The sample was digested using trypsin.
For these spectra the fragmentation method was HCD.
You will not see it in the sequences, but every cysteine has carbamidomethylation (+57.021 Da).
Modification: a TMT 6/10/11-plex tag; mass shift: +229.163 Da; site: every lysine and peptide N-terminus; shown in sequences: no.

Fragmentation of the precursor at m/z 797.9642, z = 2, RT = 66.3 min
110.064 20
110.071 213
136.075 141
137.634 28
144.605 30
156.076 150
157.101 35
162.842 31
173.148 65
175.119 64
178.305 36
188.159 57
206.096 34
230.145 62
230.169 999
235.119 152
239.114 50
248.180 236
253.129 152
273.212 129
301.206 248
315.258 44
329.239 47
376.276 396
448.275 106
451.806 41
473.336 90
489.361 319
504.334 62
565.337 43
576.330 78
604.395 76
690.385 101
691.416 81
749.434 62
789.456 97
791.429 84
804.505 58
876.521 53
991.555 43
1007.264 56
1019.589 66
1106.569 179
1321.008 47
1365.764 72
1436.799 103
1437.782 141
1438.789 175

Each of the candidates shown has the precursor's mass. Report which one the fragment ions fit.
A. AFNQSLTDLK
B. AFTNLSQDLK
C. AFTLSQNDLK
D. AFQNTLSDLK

(D)
Ion types: b and y; matched: 8 for A, 7 for B, 8 for C and 13 for D.

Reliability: very high
Labelled peaks: 376.28 -> y1, 489.36 -> y2, 604.40 -> y3, 691.42 -> y4, 804.51 -> y5, 1019.59 -> y7, 301.21 -> b1, 448.28 -> b2, 576.33 -> b3, 690.39 -> b4, 791.43 -> b5, 991.56 -> b7, 1106.57 -> b8, 273.21 -> a1, 789.46 -> p-NH3++, 230.17 -> cleaved tag